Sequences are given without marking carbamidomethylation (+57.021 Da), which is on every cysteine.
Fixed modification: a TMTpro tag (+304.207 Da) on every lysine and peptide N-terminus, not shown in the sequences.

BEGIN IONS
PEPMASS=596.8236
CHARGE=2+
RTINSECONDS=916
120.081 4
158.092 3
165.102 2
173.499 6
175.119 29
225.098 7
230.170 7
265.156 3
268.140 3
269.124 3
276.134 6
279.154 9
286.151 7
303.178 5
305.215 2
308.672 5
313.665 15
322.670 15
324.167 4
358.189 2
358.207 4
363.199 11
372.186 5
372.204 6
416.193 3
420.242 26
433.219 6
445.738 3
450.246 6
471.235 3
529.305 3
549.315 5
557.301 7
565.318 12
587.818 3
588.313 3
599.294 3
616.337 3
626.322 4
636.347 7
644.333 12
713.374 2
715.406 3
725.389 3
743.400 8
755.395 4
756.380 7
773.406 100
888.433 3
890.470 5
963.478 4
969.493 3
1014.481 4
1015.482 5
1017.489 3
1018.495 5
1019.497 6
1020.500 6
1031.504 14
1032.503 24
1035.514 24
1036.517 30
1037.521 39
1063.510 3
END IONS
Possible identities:
* DHSVFQR | near certain, 99%
Mods: only the fixed ones | Elemental formula: C46[13C]7H82N14[15N]2O15 | Calculated mass: 1191.6321 Da | Intensity explained: 53% | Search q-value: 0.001 | Protein match: DnaJ (Hsp40) homolog, subfamily A, member 4 (Dnaja4, Q4QR73) | Protein positions: 406-412 | Order taken from the database: none
Fragment assignments: 175.119 = y1, 303.178 = y2, 450.246 = y3, 549.315 = y4, 636.347 = y5, 773.406 = y6, 420.242 = b1, 557.301 = b2, 644.333 = b3, 743.400 = b4, 372.204 = b4++, 890.470 = b5, 445.738 = b5++, 158.092 = y1-NH3, 286.151 = y2-NH3, 433.219 = y3-NH3, 755.395 = y6-H2O, 756.380 = y6-NH3, 626.322 = b3-H2O, 725.389 = b4-H2O, 363.199 = b4-H2O++, 529.305 = a2, 616.337 = a3, 715.406 = a4, 587.818 = precursor-H2O++, 588.313 = precursor-NH3++, 225.098 = internal HS, 276.134 = internal FQ, 324.167 = internal HSV, 471.235 = internal HSVF, 120.081 = immonium F, 305.215 = intact tag

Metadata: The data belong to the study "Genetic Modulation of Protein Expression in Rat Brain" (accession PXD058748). In terms of species, the sample is from Rattus norvegicus. Proteins were proteolysed with trypsin. The peptide ions were fragmented by HCD; the mass spectrometer was Orbitrap Fusion.